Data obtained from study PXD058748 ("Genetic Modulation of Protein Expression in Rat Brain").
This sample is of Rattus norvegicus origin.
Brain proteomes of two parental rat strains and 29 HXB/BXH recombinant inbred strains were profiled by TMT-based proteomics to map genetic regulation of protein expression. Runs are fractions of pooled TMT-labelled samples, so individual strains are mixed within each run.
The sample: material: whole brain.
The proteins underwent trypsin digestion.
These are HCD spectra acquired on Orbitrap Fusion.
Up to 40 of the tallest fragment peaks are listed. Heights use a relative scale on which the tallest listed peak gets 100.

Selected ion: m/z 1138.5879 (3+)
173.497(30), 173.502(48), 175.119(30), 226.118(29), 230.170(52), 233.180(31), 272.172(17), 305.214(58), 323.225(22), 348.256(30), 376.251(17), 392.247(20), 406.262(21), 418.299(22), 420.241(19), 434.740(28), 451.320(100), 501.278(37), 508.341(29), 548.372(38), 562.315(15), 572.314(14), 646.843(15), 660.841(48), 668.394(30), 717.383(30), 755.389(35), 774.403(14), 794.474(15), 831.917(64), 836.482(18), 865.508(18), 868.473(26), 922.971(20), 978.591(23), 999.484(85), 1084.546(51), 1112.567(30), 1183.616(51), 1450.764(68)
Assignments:
175.119  y1 +R
272.172  y2 +P
572.314  y5 +SVN
999.484  y9
1112.567  y10 +L
1450.764  y13 +PQI
376.251  b1 +[TMTpro]-A
755.389  b4 +SEY
868.473  b5 +I
1084.546  b7 +TD
1183.616  b8 +V
660.841  b9(2+) +H
717.383  b10(2+) +L
774.403  b11(2+) +N
831.917  b12(2+) +D
922.971  b14-H2O(2+)
348.256  a1
226.118  internal PQ
305.214  tag ion
Call: [TMTpro]-ASEYITDVHLNDLSTPQILPSNESVNPR
P(correct): 0.99
Modifications: a TMTpro tag on the N-terminus; Molecular formula: C142[13C]7H238N38[15N]2O51; Error: -0.5 ppm; Explained intensity: 53%; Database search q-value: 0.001; Measured neutral mass: 3412.742 Da